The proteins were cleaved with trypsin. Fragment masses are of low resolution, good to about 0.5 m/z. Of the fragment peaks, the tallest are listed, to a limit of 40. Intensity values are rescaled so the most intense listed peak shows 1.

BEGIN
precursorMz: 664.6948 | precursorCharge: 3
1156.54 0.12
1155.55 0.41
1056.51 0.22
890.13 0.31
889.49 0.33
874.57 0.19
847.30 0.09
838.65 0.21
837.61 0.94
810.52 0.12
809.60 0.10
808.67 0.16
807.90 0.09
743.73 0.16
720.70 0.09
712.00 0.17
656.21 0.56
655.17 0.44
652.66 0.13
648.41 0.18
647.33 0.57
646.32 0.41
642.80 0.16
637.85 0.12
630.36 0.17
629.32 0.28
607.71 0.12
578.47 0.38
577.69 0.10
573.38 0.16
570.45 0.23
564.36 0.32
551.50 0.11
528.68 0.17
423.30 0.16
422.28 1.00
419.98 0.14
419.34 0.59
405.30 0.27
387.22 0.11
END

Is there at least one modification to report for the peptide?
No modification to report.

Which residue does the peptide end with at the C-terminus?
Lysine (K)

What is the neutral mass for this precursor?
From (m/z − 1.00728) × 3 we get 1991.063 Da.

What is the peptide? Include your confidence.
TLYEYEEKVPGLPVQVK (99%)

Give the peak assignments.
837.61: y8, 419.34: y8²⁺, 655.17: b11²⁺, 646.32: b11-H2O²⁺, 1155.55: b9, 578.47: b9²⁺, 889.49: y15²⁺, 570.45: y5, 1056.51: b8, 838.65: y8 iso1, 712.00: b12²⁺, 528.68: b8²⁺, 743.73: y13²⁺, 1156.54: b9 iso1, 807.90: y14²⁺

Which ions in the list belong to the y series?
y5, y8, y13, y14 and y15.